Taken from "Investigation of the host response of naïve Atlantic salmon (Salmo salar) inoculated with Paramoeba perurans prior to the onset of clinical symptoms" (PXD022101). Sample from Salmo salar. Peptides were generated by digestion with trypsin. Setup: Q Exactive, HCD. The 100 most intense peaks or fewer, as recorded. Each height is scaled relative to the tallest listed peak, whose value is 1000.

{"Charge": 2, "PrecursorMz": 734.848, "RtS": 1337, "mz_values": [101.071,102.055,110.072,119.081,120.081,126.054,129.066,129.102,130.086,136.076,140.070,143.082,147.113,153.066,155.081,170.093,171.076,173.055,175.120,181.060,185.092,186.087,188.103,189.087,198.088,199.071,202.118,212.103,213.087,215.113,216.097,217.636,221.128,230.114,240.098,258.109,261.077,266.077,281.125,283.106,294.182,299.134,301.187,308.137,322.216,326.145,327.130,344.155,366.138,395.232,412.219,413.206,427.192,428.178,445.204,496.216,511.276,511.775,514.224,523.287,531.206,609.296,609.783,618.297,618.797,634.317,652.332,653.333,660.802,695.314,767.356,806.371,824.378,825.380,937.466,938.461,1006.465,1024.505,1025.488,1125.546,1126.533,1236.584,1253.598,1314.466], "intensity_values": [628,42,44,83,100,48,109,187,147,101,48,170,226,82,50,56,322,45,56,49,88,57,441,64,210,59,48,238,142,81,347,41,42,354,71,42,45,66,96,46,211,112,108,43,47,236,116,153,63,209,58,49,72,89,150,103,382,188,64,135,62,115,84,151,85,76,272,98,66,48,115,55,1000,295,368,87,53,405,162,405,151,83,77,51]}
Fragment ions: 101.07 -> imm. Q; 102.06 -> imm. E; 120.08 -> imm. F; 129.10 -> y1-H2O; 130.09 -> y1-NH3; 147.11 -> y1; 171.08 -> internal TS-H2O; 173.06 -> internal GD; 188.10 -> a2; 189.09 -> internal TS; 198.09 -> b2-H2O; 199.07 -> b2-NH3; 202.12 -> internal TQ-CO; 212.10 -> internal TQ-H2O; 216.10 -> b2; 230.11 -> internal TQ; 240.10 -> internal EQ-H2O; 258.11 -> internal EQ; 294.18 -> y2; 326.15 -> b3-H2O; 327.13 -> b3-NH3; 344.16 -> b3; 395.23 -> y3; 427.19 -> b4-H2O; 428.18 -> b4-NH3; 445.20 -> b4; 514.22 -> b5-H2O; 523.29 -> y4; 618.30 -> y11-H2O++; 618.80 -> y11-H2O++ M+1; 634.32 -> y5-H2O; 652.33 -> y5; 653.33 -> y5 M+1; 767.36 -> y6; 806.37 -> y7-H2O; 824.38 -> y7; 825.38 -> y7 M+1; 937.47 -> y8; 938.46 -> y8 M+1; 1024.51 -> y9; 1125.55 -> y10; 1236.58 -> y11-NH3; 1253.60 -> y11
First choice: NTQTSIGDEQTFK
Chance of being right: 0.99
Other possibilities: none
Elemental formula: C61H97N17O25 | Backbone bonds with an ion: 11 of 12 | Precursor neutral mass: 1467.681 Da